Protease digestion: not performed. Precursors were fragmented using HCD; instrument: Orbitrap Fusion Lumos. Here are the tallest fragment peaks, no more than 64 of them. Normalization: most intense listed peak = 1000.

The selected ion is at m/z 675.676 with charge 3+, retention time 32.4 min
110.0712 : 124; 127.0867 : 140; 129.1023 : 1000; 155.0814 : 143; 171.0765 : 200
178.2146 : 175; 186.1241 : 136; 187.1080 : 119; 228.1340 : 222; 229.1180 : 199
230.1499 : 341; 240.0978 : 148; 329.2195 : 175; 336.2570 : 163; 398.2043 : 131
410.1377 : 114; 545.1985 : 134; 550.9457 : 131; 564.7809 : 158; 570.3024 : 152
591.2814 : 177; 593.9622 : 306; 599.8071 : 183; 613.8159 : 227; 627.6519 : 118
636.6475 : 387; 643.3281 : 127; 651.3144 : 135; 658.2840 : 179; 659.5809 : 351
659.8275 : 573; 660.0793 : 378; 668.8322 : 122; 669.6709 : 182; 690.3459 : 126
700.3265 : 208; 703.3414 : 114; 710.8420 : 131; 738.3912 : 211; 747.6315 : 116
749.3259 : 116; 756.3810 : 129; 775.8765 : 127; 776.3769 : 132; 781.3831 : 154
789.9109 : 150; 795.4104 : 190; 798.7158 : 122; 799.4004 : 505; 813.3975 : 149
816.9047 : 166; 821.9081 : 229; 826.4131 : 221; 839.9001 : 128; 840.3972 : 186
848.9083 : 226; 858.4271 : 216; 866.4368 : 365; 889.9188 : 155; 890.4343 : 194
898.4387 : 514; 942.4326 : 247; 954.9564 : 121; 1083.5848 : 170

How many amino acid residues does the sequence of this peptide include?
18 residues in total.

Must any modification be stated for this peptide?
Yes (oxidation on M4).

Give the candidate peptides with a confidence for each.
TKVM[Oxidation]DVHDGKVVSTHEQV (0.99)

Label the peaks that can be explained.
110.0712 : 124 imm H; 127.0867 : 140 unknown; 129.1023 : 1000 unknown; 155.0814 : 143 unknown; 171.0765 : 200 unknown
178.2146 : 175 unknown; 186.1241 : 136 unknown; 187.1080 : 119 unknown; 228.1340 : 222 y2-H2O; 229.1180 : 199 y2-NH3
230.1499 : 341 b2; 240.0978 : 148 unknown; 329.2195 : 175 b3; 336.2570 : 163 unknown; 398.2043 : 131 unknown
410.1377 : 114 unknown; 545.1985 : 134 unknown; 550.9457 : 131 unknown; 564.7809 : 158 unknown; 570.3024 : 152 unknown
591.2814 : 177 b5; 593.9622 : 306 unknown; 599.8071 : 183 y11++; 613.8159 : 227 b11++; 627.6519 : 118 unknown
636.6475 : 387 unknown; 643.3281 : 127 unknown; 651.3144 : 135 unknown; 658.2840 : 179 unknown; 659.5809 : 351 unknown
659.8275 : 573 y12-NH3++; 660.0793 : 378 unknown; 668.8322 : 122 unknown; 669.6709 : 182 precursor-H2O+++; 690.3459 : 126 b6
700.3265 : 208 y6; 703.3414 : 114 unknown; 710.8420 : 131 unknown; 738.3912 : 211 unknown; 747.6315 : 116 unknown
749.3259 : 116 unknown; 756.3810 : 129 unknown; 775.8765 : 127 unknown; 776.3769 : 132 unknown; 781.3831 : 154 y7-H2O
789.9109 : 150 unknown; 795.4104 : 190 unknown; 798.7158 : 122 unknown; 799.4004 : 505 y7; 813.3975 : 149 unknown
816.9047 : 166 b15-H2O++; 821.9081 : 229 unknown; 826.4131 : 221 unknown; 839.9001 : 128 y15-H2O++; 840.3972 : 186 y15-NH3++
848.9083 : 226 y15++; 858.4271 : 216 unknown; 866.4368 : 365 y16-CH4SO++; 889.9188 : 155 y16-NH3++; 890.4343 : 194 b16++
898.4387 : 514 y16++; 942.4326 : 247 b8; 954.9564 : 121 unknown; 1083.5848 : 170 y10

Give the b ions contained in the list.
b2, b3, b5, b6, b8, b11 and b16.

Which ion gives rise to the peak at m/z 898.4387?
The signal at m/z 898.4387 is annotated y16++: the last 16 residues (VMDVHDGKVVSTHEQV), charge 2+.